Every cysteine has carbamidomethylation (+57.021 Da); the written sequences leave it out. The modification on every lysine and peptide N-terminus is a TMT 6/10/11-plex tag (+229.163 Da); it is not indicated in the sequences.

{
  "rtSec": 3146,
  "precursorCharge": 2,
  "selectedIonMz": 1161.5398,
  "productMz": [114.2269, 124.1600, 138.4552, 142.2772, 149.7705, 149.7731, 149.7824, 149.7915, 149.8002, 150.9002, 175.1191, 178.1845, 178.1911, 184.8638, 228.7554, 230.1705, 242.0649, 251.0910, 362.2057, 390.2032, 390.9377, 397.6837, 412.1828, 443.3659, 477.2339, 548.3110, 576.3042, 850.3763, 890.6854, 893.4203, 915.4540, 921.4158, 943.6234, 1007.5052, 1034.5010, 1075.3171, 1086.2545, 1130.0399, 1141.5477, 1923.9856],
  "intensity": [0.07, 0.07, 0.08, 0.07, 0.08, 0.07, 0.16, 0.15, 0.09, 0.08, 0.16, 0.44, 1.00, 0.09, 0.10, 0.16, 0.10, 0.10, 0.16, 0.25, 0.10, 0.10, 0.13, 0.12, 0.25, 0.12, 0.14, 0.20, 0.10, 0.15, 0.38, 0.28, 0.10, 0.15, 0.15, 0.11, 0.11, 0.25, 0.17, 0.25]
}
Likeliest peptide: CSVCGGAIM(ox)PEPGQEETVR - 99%
Chemical formula: C91[13C]4H157N26[15N]O34S3
Monoisotopic mass: 2321.0653 Da
Mass error: -0.1 ppm
Cleavages seen: 9 of 18
Neutral mass: 2321.065 Da
Residues whose order the peaks leave open: C4-G6, P10-E11, P12-V18
Peaks accounted for: 175.1191 [y1] | 230.1705 [intact tag] | 362.2057 [a1] | 390.2032 [b1] | 412.1828 [int. EPGQ] | 477.2339 [b2] | 548.3110 [a3] | 576.3042 [b3] | 850.3763 [b6] | 893.4203 [a7] | 915.4540 [y8] | 921.4158 [b7] | 1034.5010 [b8] | 1141.5477 [y10]

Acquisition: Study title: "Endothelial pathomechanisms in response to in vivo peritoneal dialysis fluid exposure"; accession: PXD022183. The sample is from Homo sapiens. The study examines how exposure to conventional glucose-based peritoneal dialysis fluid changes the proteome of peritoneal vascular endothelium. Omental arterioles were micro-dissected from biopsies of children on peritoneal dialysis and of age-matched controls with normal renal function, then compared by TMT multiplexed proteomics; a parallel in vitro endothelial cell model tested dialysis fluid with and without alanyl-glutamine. Enzyme used for proteolysis: trypsin. Run on Q Exactive, fragmented with HCD.